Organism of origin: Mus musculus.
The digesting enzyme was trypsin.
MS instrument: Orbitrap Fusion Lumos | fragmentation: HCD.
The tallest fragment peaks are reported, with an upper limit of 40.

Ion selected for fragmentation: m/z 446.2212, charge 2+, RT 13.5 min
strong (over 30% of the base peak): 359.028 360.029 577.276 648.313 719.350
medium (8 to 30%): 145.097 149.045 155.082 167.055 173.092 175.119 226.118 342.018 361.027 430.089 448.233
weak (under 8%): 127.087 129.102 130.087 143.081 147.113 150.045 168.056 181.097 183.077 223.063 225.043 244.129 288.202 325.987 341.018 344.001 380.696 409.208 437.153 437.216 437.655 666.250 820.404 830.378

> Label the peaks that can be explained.
143.081 = int. AA | 145.097 = a2 | 155.082 = b2-18 | 173.092 = b2 | 175.119 = y1 | 226.118 = b3-18 | 244.129 = b3 | 288.202 = y2 | 437.216 = p-18^2 | 448.233 = y3 | 577.276 = y4 | 648.313 = y5 | 719.350 = y6 | 820.404 = y7

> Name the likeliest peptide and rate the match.
ATAAEC(cam)LR
Estimated confidence: 0.99

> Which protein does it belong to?
SRSF protein kinase 1 (Srpk1, O70551), residues 635 to 642.

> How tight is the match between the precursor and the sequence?
Theoretical m/z = 446.2213, thus error = -0.2 ppm.

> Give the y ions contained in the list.
y1, y2, y3, y4, y5, y6 and y7.